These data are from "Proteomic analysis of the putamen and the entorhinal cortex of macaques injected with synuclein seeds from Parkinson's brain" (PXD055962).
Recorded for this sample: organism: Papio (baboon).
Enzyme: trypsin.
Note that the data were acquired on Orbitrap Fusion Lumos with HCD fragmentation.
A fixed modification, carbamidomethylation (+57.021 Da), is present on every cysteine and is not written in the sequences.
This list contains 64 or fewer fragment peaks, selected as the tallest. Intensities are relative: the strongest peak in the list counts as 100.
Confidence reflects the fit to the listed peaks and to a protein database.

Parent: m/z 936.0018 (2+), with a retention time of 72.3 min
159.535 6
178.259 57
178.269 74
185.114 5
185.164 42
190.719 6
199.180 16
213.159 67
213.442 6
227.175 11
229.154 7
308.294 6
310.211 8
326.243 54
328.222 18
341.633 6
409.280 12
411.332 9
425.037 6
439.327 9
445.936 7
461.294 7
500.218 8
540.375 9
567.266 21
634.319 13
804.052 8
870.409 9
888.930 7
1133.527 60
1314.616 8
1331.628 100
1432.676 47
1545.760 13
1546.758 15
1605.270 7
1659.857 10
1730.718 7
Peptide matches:
#1 VILITPTPLCETAWEK: 90%
Monoisotopic mass: 1869.9910 Da | Precursor mass error: -1.1 ppm | Matched intensity: 67% | Backbone bonds with an ion: 6 of 15 | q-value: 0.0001 | Precursor neutral mass: 1869.989 Da | Stretches of unproven order: V1-I2, P6-T7, P8-E11, T12-K16
Peak labels: [(185.16, "a2"), (199.18, "int IL-CO"), (213.16, "b2"), (227.18, "int IL"), (310.21, "int LIT-H2O"), (326.24, "b3"), (328.22, "int LIT"), (411.33, "a4"), (439.33, "b4"), (500.22, "int PLCE"), (540.38, "b5"), (567.27, "y9^2"), (634.32, "y5"), (1133.53, "y9"), (1331.63, "y11"), (1432.68, "y12"), (1545.76, "y13"), (1546.76, "y13 isotope")]